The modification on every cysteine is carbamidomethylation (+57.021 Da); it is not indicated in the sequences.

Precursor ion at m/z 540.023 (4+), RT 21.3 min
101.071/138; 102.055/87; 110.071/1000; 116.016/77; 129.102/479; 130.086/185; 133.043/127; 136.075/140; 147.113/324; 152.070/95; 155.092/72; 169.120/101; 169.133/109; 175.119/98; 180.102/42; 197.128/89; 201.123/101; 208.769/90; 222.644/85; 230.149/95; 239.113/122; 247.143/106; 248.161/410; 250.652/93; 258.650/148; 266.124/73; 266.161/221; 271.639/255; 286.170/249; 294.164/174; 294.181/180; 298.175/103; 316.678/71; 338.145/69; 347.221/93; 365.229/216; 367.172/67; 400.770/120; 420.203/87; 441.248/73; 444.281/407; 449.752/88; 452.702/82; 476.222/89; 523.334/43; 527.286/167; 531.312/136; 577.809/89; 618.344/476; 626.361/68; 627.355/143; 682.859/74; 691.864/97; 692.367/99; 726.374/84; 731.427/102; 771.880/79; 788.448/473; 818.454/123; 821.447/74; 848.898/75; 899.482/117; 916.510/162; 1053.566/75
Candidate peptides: not identified
Observed mass: 2156.063 Da

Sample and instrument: Species: Homo sapiens. Sample conditions: material: right atrium biopsy; clinical group: mitral valve regurgitation; fraction: 2. Proteolytic enzyme: trypsin. Recorded with HCD fragmentation (instrument: Q Exactive).